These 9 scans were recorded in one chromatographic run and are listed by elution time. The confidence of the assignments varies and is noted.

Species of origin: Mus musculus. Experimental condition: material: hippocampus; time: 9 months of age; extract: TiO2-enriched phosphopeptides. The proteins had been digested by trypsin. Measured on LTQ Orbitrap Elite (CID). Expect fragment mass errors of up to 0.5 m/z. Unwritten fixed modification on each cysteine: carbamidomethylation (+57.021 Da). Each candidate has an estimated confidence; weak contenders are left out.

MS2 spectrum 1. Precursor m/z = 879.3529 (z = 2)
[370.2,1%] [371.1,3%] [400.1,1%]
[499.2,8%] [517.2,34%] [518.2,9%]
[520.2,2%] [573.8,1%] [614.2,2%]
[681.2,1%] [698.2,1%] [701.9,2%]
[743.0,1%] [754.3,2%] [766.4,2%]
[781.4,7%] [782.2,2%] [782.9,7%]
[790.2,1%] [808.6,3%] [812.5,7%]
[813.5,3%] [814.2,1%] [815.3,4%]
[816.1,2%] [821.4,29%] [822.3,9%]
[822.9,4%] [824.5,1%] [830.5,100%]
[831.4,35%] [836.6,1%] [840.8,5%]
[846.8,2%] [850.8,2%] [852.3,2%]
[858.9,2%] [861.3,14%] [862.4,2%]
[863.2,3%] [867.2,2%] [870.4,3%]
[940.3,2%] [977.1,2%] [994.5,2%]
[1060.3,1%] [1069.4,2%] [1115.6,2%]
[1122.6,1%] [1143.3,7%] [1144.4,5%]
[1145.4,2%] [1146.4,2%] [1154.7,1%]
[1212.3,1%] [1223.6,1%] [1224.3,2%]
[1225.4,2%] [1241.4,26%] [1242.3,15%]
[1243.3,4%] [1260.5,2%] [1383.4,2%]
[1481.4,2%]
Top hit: RSSS[+79.9663]AENQEGDPGTDK (0.35) or RS[+79.9663]SSAENQEGDPGTDK (0.30) or RSS[+79.9663]SAENQEGDPGTDK (0.25)
Localization is not certain.
Protein: Histone-lysine N-methyltransferase NSD2 (Nsd2, Q8BVE8) | Protein's organism: Mus musculus
Identified fragments (first sequence):
b4-H3PO4 400.1
y5-H2O 499.2
y5 517.2
y5 iso1 518.2
y6-H2O 614.2
b7 812.5
b7 iso1 813.5
parent-H3PO4++ 830.5
parent-H2O++ 870.4
b11-H3PO4 1143.3
b11-H3PO4 iso1 1144.4
b11 1241.4
b11 iso1 1242.3

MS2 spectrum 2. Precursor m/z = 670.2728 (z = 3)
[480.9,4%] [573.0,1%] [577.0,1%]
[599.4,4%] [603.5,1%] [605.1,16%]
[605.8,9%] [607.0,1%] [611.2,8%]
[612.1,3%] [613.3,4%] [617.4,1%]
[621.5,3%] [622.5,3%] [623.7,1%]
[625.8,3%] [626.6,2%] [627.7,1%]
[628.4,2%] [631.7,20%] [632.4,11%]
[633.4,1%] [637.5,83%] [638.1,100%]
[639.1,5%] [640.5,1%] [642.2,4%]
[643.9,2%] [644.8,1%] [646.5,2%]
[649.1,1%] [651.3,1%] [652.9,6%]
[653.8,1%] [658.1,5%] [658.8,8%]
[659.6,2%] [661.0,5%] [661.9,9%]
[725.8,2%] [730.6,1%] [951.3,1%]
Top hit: GGSGYHSRS[+79.9663]PTRQESS[+79.9663]R (0.10) or GGSGYHSRS[+79.9663]PTRQES[+79.9663]SR (0.10) or GGS[+79.9663]GYHSRS[+79.9663]PTRQESSR (0.10)
Localization is not certain.
Identified fragments (first sequence):
b12-H3PO4++ 613.3
y15+++ 632.4
parent-H3PO4+++ 637.5

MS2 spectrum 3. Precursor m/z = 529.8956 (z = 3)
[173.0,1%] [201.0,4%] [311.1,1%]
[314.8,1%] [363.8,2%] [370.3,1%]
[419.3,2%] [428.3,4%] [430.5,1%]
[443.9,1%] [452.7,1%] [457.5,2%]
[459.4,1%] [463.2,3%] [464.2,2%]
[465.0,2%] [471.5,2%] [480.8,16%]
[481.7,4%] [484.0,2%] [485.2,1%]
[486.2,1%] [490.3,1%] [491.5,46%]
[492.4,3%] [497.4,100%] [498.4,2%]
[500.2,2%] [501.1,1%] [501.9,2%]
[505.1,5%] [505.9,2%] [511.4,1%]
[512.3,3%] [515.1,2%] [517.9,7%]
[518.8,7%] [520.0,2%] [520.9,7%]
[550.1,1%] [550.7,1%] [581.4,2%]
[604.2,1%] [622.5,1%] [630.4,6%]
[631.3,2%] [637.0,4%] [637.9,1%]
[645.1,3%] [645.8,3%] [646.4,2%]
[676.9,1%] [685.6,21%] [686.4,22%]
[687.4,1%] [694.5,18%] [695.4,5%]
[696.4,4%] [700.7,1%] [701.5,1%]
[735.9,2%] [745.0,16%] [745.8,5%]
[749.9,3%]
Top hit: VTQCDEENGT[+79.9663]VKK (0.99)
Cleavages seen: 5 of 12 | Protein: RasGEF domain family, member 1A (Rasgef1a, A0A0N4SVF2) | Protein's organism: Mus musculus
Identified fragments:
b2 201.0
y6++ 363.8
y7++ 428.3
parent-H3PO4+++ 497.4
y10-H3PO4++ 581.4
y10++ 630.4
y11-H2O++ 685.6
y11++ 694.5
y12++ 745.0

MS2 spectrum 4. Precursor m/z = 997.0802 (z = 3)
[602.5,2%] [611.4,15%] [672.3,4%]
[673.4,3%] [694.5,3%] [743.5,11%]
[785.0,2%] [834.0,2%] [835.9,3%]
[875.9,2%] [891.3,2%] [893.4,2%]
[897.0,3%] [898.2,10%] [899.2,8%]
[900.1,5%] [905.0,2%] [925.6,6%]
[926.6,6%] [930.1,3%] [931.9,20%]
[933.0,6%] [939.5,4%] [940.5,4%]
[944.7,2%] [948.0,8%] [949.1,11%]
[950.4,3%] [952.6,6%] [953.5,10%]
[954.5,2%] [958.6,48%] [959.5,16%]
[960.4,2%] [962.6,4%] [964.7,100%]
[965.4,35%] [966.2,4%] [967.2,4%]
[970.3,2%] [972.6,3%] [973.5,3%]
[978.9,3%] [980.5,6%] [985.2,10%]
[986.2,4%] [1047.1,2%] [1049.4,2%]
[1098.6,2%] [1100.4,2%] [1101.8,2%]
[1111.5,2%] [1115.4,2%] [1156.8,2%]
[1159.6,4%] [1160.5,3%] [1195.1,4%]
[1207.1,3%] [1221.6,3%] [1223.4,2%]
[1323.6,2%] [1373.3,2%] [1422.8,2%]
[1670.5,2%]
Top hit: DSSCQTSNSVEKT[+79.9663]PS[+79.9663]PPEPEPAGTAQK (0.85)
Cleavages seen: 7 of 26 | Protein: Breast carcinoma-amplified sequence 1 homolog (Bcas1, Q80YN3) | Protein's organism: Mus musculus
Identified fragments:
y12++ 611.4
y7 672.3
y14-H3PO4++ 694.5
y14++ 743.5
y15-H3PO4++ 785.0
y15++ 834.0
b15-H3PO4++ 835.9
y16++ 898.2
b9-NH3 950.4
y17-H2O++ 953.5
y26+++ 958.6
y17++ 962.6
parent-H3PO4+++ 964.7
b10-NH3 1049.4
b23-H3PO4++ 1223.4
b12 1323.6
b26-H3PO4++ 1373.3

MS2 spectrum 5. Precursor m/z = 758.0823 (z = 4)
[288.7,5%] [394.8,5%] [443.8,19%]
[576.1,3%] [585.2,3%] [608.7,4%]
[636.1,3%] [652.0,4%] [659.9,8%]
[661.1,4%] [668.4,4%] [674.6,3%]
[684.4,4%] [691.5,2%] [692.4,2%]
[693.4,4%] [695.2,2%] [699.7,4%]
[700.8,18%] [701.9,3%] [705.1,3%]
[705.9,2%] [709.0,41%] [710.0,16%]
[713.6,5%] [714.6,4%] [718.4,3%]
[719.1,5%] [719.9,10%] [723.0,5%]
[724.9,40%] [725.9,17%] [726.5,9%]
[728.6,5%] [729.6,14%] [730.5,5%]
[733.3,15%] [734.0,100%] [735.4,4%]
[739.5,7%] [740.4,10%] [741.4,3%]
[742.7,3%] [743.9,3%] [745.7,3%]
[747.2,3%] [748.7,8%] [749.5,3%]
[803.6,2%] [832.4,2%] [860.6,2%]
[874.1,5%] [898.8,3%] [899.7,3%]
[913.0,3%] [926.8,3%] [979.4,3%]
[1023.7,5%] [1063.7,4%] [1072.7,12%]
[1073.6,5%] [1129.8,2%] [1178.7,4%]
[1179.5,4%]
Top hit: RRPPS[+79.9663]PDPNTKVS[+79.9663]EEAESQQWDTSK (0.65) or RRPPS[+79.9663]PDPNT[+79.9663]KVSEEAESQQWDTSK (0.15) or RRPPS[+79.9663]PDPNTKVSEEAES[+79.9663]QQWDTSK (0.10)
Localization is not certain.
Protein: Spectrin beta chain, non-erythrocytic 1 (Sptbn1, Q62261) | Protein's organism: Mus musculus
Identified fragments (first sequence):
b5-H3PO4++ 288.7
b7-H3PO4++ 394.8
parent-H3PO4++++ 734.0
y8 979.4
y18++ 1072.7
y20++ 1178.7
y10 1179.5

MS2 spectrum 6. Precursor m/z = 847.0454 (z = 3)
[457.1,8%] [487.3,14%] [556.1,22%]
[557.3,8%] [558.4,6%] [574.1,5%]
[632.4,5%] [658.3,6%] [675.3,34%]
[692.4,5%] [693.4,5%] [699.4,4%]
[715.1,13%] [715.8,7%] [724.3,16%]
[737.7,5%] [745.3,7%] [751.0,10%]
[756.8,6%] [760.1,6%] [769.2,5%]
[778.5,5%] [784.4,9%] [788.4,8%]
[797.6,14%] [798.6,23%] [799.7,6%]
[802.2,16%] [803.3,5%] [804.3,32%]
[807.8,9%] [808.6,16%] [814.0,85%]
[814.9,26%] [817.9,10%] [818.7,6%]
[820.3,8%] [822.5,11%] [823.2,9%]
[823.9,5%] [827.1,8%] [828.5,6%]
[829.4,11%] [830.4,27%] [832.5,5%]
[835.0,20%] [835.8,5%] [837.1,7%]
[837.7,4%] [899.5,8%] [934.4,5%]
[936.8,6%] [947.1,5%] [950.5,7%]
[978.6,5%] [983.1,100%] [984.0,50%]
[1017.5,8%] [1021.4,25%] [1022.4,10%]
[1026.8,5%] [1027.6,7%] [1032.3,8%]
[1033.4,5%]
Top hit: LSPEEPAPEAPET[+79.9663]PETPEAPGGSAV (0.70) or LSPEEPAPEAPETPET[+79.9663]PEAPGGSAV (0.20)
Localization is not certain.
Protein: TSC22 domain family protein 3 (Tsc22d3, Q9Z2S7) | Protein's organism: Mus musculus
Identified fragments (first sequence):
y6 487.3
b5 556.1
b5 iso1 557.3
b13++ 715.1
b7 724.3
y9 784.4
parent-H3PO4+++ 814.0
b16-H3PO4++ 829.4
b9 950.5
b10 1021.4
b10 iso1 1022.4

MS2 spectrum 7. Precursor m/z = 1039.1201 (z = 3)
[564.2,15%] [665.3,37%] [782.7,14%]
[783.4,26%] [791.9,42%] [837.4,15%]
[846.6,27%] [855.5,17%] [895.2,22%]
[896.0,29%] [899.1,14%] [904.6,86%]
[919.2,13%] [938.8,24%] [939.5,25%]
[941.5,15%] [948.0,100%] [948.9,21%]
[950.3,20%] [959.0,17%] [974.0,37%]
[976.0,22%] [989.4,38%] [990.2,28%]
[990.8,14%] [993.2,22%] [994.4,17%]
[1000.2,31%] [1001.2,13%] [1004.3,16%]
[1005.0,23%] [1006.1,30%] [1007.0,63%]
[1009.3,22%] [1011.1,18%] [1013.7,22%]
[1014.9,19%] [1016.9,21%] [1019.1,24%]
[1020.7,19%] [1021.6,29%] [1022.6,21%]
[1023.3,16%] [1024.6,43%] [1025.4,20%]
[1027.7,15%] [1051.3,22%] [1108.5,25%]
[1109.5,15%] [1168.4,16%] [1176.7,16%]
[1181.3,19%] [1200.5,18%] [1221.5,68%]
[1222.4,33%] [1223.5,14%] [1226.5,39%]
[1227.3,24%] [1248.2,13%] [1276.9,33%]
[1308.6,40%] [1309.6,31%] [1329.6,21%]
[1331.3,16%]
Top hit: [-17.0265]-QVVEYYASQGISPGAPRPST[+79.9663]PAMTPSPS[+79.9663]P (0.25) or [-17.0265]-QVVEYYASQGISPGAPRPST[+79.9663]PAMTPS[+79.9663]PSP (0.20) or [-17.0265]-QVVEYYASQGISPGAPRPS[+79.9663]TPAMTPSPS[+79.9663]P (0.15) or [-17.0265]-QVVEYYASQGISPGAPRPS[+79.9663]TPAMTPS[+79.9663]PSP (0.10)
Localization is not certain.
Identified fragments (first sequence):
y5 564.2
y6 665.3
y14++ 791.9
y17++ 904.6
y18++ 948.0
y19++ 1004.3
b20-H3PO4++ 1027.7
b9 1051.3
b10 1108.5
b10 iso1 1109.5
b11 1221.5
b11 iso1 1222.4
b23++ 1226.5
b24++ 1276.9
b12 1308.6
b12 iso1 1309.6
y12 1329.6

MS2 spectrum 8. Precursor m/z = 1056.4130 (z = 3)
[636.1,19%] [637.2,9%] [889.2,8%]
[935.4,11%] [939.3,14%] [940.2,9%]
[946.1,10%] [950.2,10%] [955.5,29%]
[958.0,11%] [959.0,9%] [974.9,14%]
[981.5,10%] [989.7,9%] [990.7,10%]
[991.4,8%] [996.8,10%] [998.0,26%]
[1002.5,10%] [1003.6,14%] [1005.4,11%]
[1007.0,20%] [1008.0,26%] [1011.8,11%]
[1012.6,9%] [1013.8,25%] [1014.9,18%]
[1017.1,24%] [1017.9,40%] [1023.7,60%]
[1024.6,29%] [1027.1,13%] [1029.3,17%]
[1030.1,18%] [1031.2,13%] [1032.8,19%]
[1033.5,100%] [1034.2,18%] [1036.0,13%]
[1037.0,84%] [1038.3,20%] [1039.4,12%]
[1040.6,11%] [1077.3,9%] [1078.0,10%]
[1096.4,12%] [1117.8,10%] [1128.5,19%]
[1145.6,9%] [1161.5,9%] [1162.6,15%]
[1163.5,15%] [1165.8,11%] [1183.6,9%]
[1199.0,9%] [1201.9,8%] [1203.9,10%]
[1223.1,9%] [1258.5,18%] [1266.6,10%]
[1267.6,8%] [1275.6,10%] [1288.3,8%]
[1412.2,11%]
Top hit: MNVPETM[+15.9949]NEVLDMS[+79.9663]DDEGEDAITGDTDK (0.35) or MNVPET[+79.9663]M[+15.9949]NEVLDMSDDEGEDAITGDTDK (0.10) or M[+15.9949]NVPET[+79.9663]MNEVLDMSDDEGEDAITGDTDK (0.10)
Localization is not certain.
Identified fragments (first sequence):
y6 636.1
y6 iso1 637.2
y9 935.4
b17-H3PO4++ 974.9
b18-H3PO4++ or y18++ 1003.6
b10 1161.5
b22++ 1266.6
y25++ 1412.2

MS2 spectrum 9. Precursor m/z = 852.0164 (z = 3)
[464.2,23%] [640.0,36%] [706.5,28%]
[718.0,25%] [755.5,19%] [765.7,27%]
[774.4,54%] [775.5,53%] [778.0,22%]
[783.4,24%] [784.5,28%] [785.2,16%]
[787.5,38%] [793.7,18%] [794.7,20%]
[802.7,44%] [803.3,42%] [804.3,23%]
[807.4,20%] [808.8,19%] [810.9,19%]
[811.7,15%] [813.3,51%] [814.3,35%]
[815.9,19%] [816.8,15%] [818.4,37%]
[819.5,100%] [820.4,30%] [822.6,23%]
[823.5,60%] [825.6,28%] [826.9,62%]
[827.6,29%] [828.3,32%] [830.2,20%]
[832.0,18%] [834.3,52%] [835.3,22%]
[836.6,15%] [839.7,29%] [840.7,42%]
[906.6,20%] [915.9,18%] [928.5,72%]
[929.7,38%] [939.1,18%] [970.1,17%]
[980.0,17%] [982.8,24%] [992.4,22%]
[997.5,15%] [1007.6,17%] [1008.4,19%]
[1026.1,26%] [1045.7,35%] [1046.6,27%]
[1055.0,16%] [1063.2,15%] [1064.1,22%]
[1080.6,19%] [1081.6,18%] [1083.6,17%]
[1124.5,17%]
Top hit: AS[+79.9663]TTRHSSEDS[+79.9663]DITSLIEAMDK (0.25) or AS[+79.9663]TTRHSS[+79.9663]EDSDITSLIEAMDK (0.15) or AS[+79.9663]TTRHS[+79.9663]SEDSDITSLIEAMDK (0.05) or AST[+79.9663]TRHSSEDS[+79.9663]DITSLIEAMDK (0.05)
Localization is not certain.
Identified fragments (first sequence):
y4 464.2
y6 706.5
b12++ 718.0
b13++ 774.4
b7-H2O or b21+++ 803.3
y8 906.6
y9 1007.6